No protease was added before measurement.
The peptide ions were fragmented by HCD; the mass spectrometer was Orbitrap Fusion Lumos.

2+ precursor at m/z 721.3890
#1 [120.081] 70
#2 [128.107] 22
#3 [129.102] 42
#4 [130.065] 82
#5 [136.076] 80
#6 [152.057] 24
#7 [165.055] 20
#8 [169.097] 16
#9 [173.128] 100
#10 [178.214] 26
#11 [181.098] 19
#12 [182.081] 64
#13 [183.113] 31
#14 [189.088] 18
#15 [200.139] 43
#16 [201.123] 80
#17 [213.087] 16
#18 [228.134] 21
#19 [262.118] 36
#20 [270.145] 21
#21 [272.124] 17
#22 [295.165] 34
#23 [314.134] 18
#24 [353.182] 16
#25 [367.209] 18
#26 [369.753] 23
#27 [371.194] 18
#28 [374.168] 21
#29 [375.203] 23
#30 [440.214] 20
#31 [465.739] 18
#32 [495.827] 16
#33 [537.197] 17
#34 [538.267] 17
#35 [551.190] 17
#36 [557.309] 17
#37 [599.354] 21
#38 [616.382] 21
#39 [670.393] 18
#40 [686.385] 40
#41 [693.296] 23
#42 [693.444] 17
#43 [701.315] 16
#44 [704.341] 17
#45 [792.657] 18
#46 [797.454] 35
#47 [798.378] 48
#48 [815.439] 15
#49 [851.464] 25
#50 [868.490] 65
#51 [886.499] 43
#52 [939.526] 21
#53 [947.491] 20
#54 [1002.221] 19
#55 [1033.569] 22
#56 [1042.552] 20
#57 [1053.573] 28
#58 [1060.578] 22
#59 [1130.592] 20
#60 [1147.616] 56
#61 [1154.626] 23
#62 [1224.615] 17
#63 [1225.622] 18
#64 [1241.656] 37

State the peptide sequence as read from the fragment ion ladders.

The uncharged mass of the precursor at m/z 721.3890 (2+) is 1440.763 Da.

y series, read from the C-terminus, beginning at water plus a proton (19.018):
y1 182.081: +163.063 = Y
y2 295.165: +113.084 = L/I
y 797.454: +502.289 = a gap of unknown composition
y 868.490: +71.036 = A
y 939.526: +71.036 = A
y 1053.573: +114.047 = N
y 1154.626: +101.053 = T
y 1241.656: +87.030 = S
End of the y ladder to MH+: 200.11 = a gap (could be L/I + S, or T + V, in either order)

b ladder as read from the N-terminus, with a proton (1.007) as the base:
b2 201.123: +200.116 = a gap (could be L/I + S, or T + V, in either order)
b 886.499: +685.376 = a gap of unknown composition
b 1033.569: +147.070 = F
b 1147.616: +114.047 = N
Gap from the last b ion to MH+ - H2O: 276.14 = a gap (could be L/I + Y, in either order)

The complement of y 797.454 lies 241.17 from b 886.499: a gap (could be K + L/I, in either order)

The steps fix {200.116}STNAA{241.17}FNLY, where a mass stands for residues that they leave open. L stands for leucine or isoleucine, which have the same mass.

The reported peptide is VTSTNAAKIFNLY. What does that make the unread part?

200.116 = VT (calculated 200.116)
241.17 = KI (calculated 241.179)
Calculated mass 1440.761 Da; observed 1440.763 Da.

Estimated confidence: 99%
Fragment annotation:
182.081: y1
295.165: y2
797.454: y6
868.490: y7
939.526: y8
1053.573: y9
1154.626: y10
1241.656: y11
201.123: b2
886.499: b9
1033.569: b10
1147.616: b11
538.267: y4-H2O
851.464: y7-NH3
1224.615: y11-NH3
183.113: b2-H2O
270.145: b3-H2O
371.194: b4-H2O
1130.592: b11-NH3
173.128: a2
189.088: TS internal
200.139: AK internal
228.134: NL internal
262.118: FN internal
374.168: STNA internal
375.203: IFN internal
120.081: immonium F
136.076: immonium Y
1225.622: y11-NH3 13C